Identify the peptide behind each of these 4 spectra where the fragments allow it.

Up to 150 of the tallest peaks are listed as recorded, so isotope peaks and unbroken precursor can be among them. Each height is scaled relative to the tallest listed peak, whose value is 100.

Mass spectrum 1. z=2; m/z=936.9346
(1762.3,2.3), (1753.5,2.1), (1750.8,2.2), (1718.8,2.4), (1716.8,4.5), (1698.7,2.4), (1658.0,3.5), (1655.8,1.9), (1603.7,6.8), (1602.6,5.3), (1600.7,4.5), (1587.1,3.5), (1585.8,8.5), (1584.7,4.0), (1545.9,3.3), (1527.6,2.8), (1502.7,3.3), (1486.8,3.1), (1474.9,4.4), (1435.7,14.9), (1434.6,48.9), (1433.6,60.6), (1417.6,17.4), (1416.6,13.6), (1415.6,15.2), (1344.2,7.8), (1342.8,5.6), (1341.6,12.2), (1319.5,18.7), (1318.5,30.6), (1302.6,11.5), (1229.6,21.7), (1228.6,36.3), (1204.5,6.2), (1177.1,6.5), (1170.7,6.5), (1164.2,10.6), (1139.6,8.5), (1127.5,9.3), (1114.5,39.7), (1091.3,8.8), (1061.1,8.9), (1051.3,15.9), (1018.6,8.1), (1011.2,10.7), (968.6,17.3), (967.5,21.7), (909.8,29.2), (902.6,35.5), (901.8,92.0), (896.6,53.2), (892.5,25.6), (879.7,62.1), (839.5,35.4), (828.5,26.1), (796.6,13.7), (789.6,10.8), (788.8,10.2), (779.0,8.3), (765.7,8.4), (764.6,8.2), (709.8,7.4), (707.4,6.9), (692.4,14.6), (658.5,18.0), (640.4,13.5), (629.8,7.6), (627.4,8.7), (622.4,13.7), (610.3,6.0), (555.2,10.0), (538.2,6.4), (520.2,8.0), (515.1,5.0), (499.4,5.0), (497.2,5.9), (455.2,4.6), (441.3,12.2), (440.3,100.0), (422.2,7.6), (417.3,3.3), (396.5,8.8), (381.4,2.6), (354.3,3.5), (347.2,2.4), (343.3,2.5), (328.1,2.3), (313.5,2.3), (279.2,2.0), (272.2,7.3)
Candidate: N(deam)GGSNTLNFQFHDPAPR
Estimated confidence: fairly confident
Elemental formula: C81H117N25O27; Mass error: -0.2 ppm; Bond coverage: 13 of 16; Protein's organism: Mus musculus
Fragment ions: 440.3 y4, 879.7 y16^2, 1433.6 b13, 1434.6 b13 iso1, 1114.5 y9, 1228.6 y10, 839.5 y7, 1318.5 b12, 1229.6 y10 iso1, 967.5 y8, 1319.5 b12 iso1, 1415.6 b13-H2O, 692.4 y6, 1416.6 b13-H2O iso1, 1341.6 y11, 441.3 y4 iso1, 555.2 y5, 627.4 b7-H2O, 779.0 y13^2, 422.2 y4-H2O, 272.2 y2, 538.2 y5-NH3, 515.1 b6-NH3, 1584.7 b15-NH3, 1502.7 a14, 343.3 y3, 1698.7 b16

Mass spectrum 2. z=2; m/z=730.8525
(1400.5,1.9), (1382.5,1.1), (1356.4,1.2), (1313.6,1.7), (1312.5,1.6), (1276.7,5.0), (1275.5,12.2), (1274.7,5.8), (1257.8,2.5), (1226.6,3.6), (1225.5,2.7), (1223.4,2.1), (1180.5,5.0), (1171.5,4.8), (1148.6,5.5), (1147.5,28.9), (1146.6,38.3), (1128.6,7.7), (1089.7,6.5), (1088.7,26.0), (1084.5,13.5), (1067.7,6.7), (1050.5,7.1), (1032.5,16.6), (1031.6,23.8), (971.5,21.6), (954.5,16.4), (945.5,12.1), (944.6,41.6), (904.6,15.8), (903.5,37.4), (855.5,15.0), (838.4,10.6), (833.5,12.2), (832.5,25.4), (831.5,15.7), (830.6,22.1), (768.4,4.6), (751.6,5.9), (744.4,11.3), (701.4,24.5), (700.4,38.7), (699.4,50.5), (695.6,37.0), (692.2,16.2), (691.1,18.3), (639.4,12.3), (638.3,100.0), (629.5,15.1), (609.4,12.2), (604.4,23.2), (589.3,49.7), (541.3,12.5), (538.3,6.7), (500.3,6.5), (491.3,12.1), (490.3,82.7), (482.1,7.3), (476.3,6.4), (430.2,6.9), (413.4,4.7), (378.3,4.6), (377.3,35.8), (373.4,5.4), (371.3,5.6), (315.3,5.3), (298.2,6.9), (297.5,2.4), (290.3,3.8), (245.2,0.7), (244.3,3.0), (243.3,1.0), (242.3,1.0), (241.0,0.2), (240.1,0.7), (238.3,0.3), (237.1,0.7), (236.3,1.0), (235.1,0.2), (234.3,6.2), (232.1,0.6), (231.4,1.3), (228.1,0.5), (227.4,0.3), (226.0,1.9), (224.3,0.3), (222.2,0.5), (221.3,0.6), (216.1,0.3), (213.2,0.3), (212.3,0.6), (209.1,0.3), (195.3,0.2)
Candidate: ANEN(deam)SNIQVLSDR
Estimated confidence: fairly confident
Elemental formula: C58H97N19O25; Mass error: +0.1 ppm; Bond coverage: 11 of 12; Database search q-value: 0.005; Protein's organism: Mus musculus
Fragment ions: 638.3 y11^2, 490.3 y4, 589.3 y5, 944.6 y8, 1146.6 y10, 695.6 y12^2, 377.3 y3, 1147.5 y10 iso1, 1031.6 y9, 830.6 y7, 971.5 b9, 1032.5 y9 iso1, 954.5 b9-NH3, 629.5 y11-H2O^2, 855.5 b8-NH3, 1084.5 b10, 1275.5 y11, 491.3 y4 iso1, 945.5 y8 iso1, 744.4 b7, 1128.6 y10-H2O, 430.2 b4, 298.2 b3-NH3, 1067.7 b10-NH3, 500.3 b5-NH3, 315.3 b3, 1276.7 y11 iso1, 1171.5 b11, 378.3 y3 iso1, 290.3 y2, 1257.8 y11-H2O

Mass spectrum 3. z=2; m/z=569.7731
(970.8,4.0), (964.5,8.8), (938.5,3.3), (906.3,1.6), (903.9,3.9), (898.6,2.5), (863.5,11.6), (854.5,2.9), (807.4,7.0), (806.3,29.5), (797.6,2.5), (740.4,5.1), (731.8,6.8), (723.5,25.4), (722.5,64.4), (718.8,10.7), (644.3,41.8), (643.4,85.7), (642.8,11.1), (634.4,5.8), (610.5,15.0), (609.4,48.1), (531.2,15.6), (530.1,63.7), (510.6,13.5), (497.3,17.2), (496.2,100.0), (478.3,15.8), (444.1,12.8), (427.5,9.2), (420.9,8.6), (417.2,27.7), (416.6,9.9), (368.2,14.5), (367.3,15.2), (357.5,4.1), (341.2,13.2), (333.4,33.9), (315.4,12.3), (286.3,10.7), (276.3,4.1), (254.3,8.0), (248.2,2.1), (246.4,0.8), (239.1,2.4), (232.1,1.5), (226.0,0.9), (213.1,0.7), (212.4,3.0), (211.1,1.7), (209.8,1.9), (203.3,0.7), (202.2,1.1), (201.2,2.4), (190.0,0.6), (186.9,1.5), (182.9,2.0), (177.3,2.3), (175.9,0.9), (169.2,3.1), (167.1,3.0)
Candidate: C(pyrocam)AAMLIYGTR
Estimated confidence: leaning
Fragment ions: 496.2 y4, 643.4 b6, 722.5 y6, 530.1 b5, 609.4 y5, 644.3 b6 iso1, 333.4 y3, 806.3 b7, 417.2 b4, 723.5 y6 iso1, 497.3 y4 iso1, 478.3 y4-H2O, 531.2 b5 iso1, 610.5 y5 iso1, 863.5 b8, 286.3 b3, 427.5 y7^2, 964.5 b9, 807.4 b7 iso1, 276.3 y2

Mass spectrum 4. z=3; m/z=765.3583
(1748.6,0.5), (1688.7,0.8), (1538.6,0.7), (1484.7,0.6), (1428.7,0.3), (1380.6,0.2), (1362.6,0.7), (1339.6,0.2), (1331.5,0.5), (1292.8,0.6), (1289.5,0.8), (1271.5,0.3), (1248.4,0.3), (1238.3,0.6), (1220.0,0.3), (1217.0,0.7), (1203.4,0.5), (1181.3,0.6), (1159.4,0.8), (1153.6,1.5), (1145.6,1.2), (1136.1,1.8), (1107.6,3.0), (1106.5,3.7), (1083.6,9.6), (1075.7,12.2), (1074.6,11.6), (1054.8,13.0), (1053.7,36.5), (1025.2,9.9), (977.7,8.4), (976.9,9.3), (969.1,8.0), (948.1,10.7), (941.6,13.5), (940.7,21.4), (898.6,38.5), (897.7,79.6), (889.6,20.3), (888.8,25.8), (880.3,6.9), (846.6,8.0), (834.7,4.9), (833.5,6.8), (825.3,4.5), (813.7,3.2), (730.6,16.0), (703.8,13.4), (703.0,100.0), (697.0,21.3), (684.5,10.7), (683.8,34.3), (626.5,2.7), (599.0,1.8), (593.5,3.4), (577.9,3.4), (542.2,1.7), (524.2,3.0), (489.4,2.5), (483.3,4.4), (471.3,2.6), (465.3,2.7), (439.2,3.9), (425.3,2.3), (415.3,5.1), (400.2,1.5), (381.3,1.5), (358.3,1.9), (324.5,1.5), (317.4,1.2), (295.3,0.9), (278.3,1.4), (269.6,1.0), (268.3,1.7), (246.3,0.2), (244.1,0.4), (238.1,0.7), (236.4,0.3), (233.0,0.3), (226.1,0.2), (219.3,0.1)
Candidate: GMGPGTPAGYGRGR(me)EEYEGPNK
Estimated confidence: doubtful
Alternative assignments: GMGPGTPAGYGR(me)GREEYEGPNK [doubtful]; GMGPGTPAGYGRGREEYE(me)GPNK [doubtful]; GMGPGTPAGYGRGREE(me)YEGPNK [doubtful]
Fragment ions (best match): 703.0 y20^3 or y12^2, 897.7 y16^2, 1053.7 y20^2, 683.8 y19^3, 888.8 y16-H2O^2 or y16-NH3^2, 940.7 b18^2, 697.0 y20-H2O^3 or y20-NH3^3, 1074.6 b21^2, 948.1 y17^2, 1025.2 y19^2, 976.9 y18^2, 969.1 b19^2, 415.3 y4, 813.7 y14^2

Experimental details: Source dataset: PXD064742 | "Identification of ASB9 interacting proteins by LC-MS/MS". The sample is from Mus musculus. Proteins were digested with trypsin. Data were collected on LTQ Orbitrap Velos. Fragment tolerance: 0.5 m/z.